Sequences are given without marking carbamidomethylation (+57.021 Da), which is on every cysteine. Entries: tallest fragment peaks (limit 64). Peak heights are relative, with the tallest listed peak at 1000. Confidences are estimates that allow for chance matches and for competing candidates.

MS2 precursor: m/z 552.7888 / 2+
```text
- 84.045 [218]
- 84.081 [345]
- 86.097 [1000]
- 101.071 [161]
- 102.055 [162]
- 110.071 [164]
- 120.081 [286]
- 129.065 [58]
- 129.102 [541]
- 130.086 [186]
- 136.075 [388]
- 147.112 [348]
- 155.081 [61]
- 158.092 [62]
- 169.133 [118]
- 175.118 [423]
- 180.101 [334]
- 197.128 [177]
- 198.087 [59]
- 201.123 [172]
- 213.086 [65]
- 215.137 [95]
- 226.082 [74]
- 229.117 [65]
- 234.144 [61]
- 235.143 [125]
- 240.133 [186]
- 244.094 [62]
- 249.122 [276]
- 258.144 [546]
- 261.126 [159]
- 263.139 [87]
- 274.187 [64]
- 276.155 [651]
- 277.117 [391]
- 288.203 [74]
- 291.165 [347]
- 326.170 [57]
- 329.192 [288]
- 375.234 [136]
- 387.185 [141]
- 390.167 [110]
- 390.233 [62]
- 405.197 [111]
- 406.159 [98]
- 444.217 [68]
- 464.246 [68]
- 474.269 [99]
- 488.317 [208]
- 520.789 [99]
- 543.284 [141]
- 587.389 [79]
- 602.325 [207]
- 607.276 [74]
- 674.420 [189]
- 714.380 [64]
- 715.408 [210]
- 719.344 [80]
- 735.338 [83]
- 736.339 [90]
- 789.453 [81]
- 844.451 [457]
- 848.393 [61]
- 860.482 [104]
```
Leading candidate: LM[Oxidation]ELQEAVR [firm]
Modified residues: oxidation on M2; Mass error: -1.3 ppm; Share of listed intensity explained: 30%; Backbone bonds with an ion: 6 of 8; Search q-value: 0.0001; Stretches of unproven order: L1-M2, E6-A7
Assignments: {"imm. E-H2O": 84.045, "imm. L/I": 86.097, "imm. Q": 101.071, "imm. E": 102.055, "y1-NH3": 158.092, "y1": 175.118, "b2-CH4SO": 197.128, "b2": 261.126, "y2": 274.187, "b3-CH4SO": 326.170, "b3": 390.167, "y4": 474.269, "precursor-CH4SO++": 520.789, "y5": 602.325, "y6": 715.408, "y7": 844.451}

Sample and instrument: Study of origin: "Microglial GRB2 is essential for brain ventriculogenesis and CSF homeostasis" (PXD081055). The sample material stems from Mus musculus. The study asks how loss of the adaptor protein GRB2 in microglia affects brain development and cerebrospinal fluid homeostasis. Whole brains from control (Grb2 fl/fl) mice and hydrocephalic mice with microglia-specific Grb2 deletion (Cx3cr1-Cre Grb2 fl/fl) were compared by label-free proteomics. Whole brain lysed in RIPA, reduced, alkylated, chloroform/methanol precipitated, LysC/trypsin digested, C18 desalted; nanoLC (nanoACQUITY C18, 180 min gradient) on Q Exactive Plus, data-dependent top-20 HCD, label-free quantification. Experimental condition: material: whole brain; genotype: wild type (Grb2 fl/fl control). Digestion was done with trypsin. Peptides were fragmented with HCD and the spectra were recorded on Q Exactive Plus.